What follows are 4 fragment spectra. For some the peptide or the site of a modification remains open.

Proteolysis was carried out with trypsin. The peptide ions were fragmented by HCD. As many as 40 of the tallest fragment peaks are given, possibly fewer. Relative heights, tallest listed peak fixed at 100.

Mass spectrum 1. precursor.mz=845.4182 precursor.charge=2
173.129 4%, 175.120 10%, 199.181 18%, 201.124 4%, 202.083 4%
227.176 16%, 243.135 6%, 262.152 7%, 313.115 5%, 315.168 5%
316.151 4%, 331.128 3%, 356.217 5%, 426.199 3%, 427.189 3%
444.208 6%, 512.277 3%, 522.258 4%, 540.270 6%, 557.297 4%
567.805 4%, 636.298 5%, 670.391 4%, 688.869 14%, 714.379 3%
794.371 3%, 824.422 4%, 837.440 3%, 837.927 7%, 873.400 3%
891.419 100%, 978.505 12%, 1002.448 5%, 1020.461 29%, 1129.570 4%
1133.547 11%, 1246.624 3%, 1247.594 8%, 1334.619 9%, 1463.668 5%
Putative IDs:
- LLESNLEPSASTGESR (confidence 75%)
Neutral mass: 1688.822 Da
Fragment ions:
mz,ion
175.120,y_1
199.181,a_2
202.083,internal-SN
227.176,b_2
243.135,internal-LE
262.152,y_2
313.115,internal-ESN-H2O
315.168,internal-SNL
331.128,internal-ESN
356.217,b_3
444.208,internal-LESN
540.270,b_5-NH3
557.297,b_5
636.298,y_6
794.371,y_8
873.400,y_9-H2O
891.419,y_9
1002.448,y_10-H2O
1020.461,y_10
1133.547,y_11
1247.594,y_12
1334.619,y_13
1463.668,y_14

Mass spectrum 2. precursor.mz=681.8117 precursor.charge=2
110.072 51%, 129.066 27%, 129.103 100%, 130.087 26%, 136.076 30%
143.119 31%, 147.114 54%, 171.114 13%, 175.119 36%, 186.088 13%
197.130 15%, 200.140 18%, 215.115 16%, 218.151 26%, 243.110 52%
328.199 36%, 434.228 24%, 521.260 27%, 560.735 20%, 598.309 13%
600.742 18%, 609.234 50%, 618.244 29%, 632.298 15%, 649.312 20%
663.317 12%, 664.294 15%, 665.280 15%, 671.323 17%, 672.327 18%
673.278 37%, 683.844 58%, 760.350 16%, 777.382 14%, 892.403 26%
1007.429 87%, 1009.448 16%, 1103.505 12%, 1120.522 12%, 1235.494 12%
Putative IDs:
- GAGGIDDQQSSEAK (confidence 75%)
Neutral mass: 1361.609 Da
Fragment ions:
mz,ion
129.066,b_2
129.103,y_1-H2O
130.087,y_1-NH3
147.114,y_1
186.088,b_3
200.140,y_2-H2O
215.115,a_4
218.151,y_2
243.110,b_4
434.228,y_4
521.260,y_5
632.298,y_6-NH3
649.312,y_6
760.350,y_7-NH3
777.382,y_7
892.403,y_8
1007.429,y_9
1103.505,y_10-NH3
1120.522,y_10

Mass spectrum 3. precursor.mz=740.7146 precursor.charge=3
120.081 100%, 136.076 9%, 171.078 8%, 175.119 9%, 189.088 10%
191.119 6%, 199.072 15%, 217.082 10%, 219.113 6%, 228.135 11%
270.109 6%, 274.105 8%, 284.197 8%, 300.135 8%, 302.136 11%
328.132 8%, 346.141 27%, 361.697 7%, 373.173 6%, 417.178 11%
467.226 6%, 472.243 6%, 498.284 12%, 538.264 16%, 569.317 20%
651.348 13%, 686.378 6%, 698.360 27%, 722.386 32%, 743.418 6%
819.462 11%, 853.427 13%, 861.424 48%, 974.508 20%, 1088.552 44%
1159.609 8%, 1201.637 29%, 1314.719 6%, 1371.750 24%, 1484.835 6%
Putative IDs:
- ESFASDVLGLLNLYEASHVR (confidence 75%)
Neutral mass: 2219.122 Da
Fragment ions:
mz,ion
120.081,imm F
136.076,imm Y
175.119,y_1
189.088,a_2
191.119,internal-FA-CO
199.072,b_2-H2O
217.082,b_2
219.113,internal-FA
228.135,internal-LN
274.105,internal-ASD
284.197,internal-LGL
302.136,internal-SDV
346.141,b_3-H2O
373.173,internal-ASDV
417.178,b_4-H2O
498.284,y_4
569.317,y_5
686.378,y_12++
698.360,y_6
861.424,y_7
974.508,y_8
1088.552,y_9
1201.637,y_10
1314.719,y_11
1371.750,y_12
1484.835,y_13

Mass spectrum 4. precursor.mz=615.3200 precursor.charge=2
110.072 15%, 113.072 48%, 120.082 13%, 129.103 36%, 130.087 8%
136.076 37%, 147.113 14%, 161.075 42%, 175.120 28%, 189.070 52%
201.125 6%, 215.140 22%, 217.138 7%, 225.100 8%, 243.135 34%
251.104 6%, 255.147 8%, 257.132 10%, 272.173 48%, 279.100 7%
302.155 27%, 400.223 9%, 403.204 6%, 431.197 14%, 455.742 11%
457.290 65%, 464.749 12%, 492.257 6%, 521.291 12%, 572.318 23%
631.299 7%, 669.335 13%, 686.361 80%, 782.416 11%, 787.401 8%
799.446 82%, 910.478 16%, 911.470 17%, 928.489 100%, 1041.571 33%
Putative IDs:
- GMLELNDGKPR (confidence 75%)
Neutral mass: 1228.625 Da
Fragment ions:
mz,ion
161.075,a_2
175.120,y_1
189.070,b_2
215.140,internal-LE-CO
243.135,internal-LE
255.147,y_2-NH3
272.173,y_2
302.155,b_3
400.223,y_7++
403.204,a_4
431.197,b_4
455.742,y_8-H2O++
457.290,y_4
464.749,y_8++
521.291,y_9++
572.318,y_5
669.335,y_6-NH3
686.361,y_6
782.416,y_7-NH3
799.446,y_7
910.478,y_8-H2O
911.470,y_8-NH3
928.489,y_8
1041.571,y_9